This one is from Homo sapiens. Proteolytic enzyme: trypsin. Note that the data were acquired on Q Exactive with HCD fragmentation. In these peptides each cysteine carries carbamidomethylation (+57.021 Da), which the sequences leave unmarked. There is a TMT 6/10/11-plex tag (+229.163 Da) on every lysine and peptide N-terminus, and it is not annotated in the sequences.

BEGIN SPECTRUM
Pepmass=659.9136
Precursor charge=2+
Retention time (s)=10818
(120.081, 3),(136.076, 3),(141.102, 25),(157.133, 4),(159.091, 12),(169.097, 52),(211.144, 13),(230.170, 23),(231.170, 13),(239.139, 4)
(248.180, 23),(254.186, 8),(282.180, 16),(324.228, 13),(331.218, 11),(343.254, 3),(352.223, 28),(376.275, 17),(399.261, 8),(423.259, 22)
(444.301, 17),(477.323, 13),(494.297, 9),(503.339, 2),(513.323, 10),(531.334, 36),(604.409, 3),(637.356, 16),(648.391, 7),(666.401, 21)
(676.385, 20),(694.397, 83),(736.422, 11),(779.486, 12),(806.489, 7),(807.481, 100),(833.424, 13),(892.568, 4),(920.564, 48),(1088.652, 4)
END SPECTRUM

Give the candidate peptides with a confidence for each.
TLSYLLPAIV
ID confidence: confident

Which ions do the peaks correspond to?
807.48 → b5
694.40 → b4
169.10 → int(PA)
920.56 → b6
531.33 → b3
141.10 → int(PA-CO)
230.17 → cleaved tag
666.40 → a4
676.39 → b4-H2O
444.30 → b2
282.18 → int(LPA)
324.23 → int(LLP)
231.17 → y2
211.14 → int(LP)
779.49 → a5
331.22 → b1
513.32 → b3-H2O
399.26 → y4
892.57 → a6
1088.65 → b8
136.08 → imm(Y)
503.34 → a3

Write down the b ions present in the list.
b1, b2, b3, b4, b5, b6 and b8.

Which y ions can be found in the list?
y2 and y4.